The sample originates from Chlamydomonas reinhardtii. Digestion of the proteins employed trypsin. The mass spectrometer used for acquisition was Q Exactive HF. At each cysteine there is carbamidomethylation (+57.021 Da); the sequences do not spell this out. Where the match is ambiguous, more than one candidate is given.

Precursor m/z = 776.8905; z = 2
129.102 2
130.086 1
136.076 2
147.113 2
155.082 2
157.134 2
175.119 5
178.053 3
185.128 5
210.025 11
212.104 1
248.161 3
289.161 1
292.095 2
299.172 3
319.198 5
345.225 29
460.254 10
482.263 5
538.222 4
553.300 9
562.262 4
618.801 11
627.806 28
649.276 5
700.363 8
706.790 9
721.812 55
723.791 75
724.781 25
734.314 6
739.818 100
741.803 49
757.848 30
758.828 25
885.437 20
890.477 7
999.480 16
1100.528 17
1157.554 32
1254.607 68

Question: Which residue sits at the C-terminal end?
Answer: Lysine (K)

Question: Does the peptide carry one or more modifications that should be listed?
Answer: No modification to report.

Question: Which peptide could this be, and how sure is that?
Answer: LANPGTNNAFAYATK
Confidence: firm
Also possible: none

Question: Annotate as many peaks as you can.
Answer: {"129.102": "y1-H2O", "130.086": "y1-NH3", "136.076": "imm Y", "147.113": "y1", "157.134": "a2", "185.128": "b2", "248.161": "y2", "299.172": "b3", "319.198": "y3", "482.263": "y4", "553.300": "y5", "618.801": "y12-H2O^2", "627.806": "y12^2", "700.363": "y6", "885.437": "y8", "999.480": "y9", "1100.528": "y10", "1157.554": "y11", "1254.607": "y12"}